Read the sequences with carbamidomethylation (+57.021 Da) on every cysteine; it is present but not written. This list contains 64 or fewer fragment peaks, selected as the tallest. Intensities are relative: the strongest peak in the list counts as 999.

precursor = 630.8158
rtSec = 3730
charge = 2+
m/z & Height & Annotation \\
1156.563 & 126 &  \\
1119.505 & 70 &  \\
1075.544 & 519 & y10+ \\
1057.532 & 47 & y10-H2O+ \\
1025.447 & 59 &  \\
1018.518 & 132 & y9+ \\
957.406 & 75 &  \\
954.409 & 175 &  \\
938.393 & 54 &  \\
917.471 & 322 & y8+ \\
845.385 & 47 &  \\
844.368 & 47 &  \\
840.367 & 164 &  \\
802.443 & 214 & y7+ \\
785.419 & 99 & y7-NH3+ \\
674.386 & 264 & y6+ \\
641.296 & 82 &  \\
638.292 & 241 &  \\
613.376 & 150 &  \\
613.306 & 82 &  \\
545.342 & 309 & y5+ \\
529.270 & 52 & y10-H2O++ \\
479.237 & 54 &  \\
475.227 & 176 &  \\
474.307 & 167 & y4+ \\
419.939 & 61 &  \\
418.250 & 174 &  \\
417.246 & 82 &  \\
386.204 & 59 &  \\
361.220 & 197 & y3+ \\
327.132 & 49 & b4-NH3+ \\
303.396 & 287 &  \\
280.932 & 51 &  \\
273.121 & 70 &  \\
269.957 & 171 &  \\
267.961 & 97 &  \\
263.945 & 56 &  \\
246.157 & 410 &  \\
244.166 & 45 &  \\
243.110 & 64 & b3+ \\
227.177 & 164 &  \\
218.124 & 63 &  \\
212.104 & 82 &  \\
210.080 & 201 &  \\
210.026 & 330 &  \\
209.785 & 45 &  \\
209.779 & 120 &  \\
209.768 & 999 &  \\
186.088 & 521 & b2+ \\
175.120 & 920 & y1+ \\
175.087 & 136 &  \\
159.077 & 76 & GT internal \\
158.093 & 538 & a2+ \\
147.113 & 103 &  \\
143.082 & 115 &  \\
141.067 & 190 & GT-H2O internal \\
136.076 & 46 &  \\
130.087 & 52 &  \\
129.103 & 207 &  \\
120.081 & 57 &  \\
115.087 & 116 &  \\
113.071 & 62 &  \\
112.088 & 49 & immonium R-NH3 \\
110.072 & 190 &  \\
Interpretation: NAGTDQEALSVR
Confidence: 0.99
Other candidates: none close
Modified residues: none | Molecular formula: C50H85N17O21 | Calculated mass: 1259.6106 Da | Precursor error: +5.1 ppm | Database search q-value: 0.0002 | Measured neutral mass: 1259.617 Da | Residues the ladder does not order: N1-A2, S10-V11

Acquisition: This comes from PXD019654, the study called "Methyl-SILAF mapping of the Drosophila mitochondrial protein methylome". Species sampled: Drosophila melanogaster. The proteins underwent trypsin digestion. Note that fragmentation was by HCD.